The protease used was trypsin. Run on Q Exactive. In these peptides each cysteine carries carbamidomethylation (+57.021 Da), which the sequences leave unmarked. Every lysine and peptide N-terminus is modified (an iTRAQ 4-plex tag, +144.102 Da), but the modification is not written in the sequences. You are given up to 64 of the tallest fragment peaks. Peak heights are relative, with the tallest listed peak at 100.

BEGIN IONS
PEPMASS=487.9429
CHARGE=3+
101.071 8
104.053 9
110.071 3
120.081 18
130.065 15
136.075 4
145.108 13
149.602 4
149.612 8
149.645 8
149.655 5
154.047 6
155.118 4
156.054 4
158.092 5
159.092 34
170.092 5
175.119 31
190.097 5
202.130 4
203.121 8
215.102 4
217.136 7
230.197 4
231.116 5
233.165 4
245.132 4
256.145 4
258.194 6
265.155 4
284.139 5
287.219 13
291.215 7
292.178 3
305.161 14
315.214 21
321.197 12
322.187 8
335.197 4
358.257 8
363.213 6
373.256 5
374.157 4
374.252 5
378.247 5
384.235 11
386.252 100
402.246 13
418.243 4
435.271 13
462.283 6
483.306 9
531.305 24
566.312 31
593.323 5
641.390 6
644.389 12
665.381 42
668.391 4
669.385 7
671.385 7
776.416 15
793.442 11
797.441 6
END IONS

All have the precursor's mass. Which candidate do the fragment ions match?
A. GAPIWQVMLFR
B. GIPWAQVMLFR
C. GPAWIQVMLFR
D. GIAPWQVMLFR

D.

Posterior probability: 0.99
Matched peaks:
y1 +R	175.119
y2 +F	322.187
y3 +L	435.271
y4 +M	566.312
y5 +V	665.381
y6 +Q	793.442
b1 +G	202.130
b2 +I	315.214
b3 +A	386.252
b4 +P	483.306
b5 +W	669.385
b6 +Q	797.441
y1-NH3	158.092
y2-NH3	305.161
y3-NH3	418.243
y6-NH3	776.416
a2	287.219
a3	358.257
a5	641.390
internal VM-CO	203.121
internal ML-CO	217.136
internal VM	231.116
internal ML	245.132
internal PW-CO	256.145
internal PW	284.139
imm. Q	101.071
imm. M	104.053
imm. F	120.081
imm. W	159.092
tag ion	145.108